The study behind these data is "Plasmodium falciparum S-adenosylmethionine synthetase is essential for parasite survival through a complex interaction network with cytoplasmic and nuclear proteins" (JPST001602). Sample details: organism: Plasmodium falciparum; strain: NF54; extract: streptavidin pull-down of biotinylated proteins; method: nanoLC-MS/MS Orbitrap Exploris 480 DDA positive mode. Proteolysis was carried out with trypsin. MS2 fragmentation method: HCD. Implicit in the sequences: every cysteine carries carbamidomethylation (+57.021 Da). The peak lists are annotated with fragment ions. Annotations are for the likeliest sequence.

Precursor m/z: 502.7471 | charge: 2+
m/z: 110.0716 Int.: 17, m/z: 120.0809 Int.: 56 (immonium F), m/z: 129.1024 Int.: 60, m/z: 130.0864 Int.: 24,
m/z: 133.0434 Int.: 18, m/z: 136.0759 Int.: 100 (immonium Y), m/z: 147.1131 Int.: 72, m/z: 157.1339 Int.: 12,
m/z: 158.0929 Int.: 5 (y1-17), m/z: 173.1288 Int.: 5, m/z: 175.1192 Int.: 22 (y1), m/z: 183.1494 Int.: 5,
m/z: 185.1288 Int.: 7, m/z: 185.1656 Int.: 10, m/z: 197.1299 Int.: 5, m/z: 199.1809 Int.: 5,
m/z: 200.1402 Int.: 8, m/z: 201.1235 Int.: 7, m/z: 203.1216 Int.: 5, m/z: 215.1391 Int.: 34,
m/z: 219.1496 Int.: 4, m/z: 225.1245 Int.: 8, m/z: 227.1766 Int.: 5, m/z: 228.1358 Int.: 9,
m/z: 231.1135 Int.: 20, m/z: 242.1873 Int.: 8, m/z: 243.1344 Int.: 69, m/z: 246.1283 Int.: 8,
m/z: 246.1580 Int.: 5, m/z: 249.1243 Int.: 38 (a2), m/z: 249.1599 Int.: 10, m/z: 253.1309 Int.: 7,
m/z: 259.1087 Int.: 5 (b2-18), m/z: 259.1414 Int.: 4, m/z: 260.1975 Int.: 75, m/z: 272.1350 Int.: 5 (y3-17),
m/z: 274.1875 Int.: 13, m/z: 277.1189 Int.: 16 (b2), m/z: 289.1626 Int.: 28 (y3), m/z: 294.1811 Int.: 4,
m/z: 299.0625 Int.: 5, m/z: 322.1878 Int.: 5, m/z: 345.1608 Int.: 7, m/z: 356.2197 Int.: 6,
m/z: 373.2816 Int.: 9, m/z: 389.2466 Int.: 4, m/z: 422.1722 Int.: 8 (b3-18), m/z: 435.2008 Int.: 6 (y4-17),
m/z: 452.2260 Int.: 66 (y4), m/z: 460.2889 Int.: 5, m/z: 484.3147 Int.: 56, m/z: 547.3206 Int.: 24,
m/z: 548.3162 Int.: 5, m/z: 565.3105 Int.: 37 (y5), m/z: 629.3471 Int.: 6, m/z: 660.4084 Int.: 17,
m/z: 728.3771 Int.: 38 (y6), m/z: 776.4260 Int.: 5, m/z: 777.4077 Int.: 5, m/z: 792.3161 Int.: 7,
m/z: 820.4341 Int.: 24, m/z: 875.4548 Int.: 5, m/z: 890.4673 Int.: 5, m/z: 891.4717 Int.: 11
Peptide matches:
1. EFYLYGGR	0.99
Explained intensity: 36%
Bond coverage: 5 of 7
Order taken from the database: E1-F2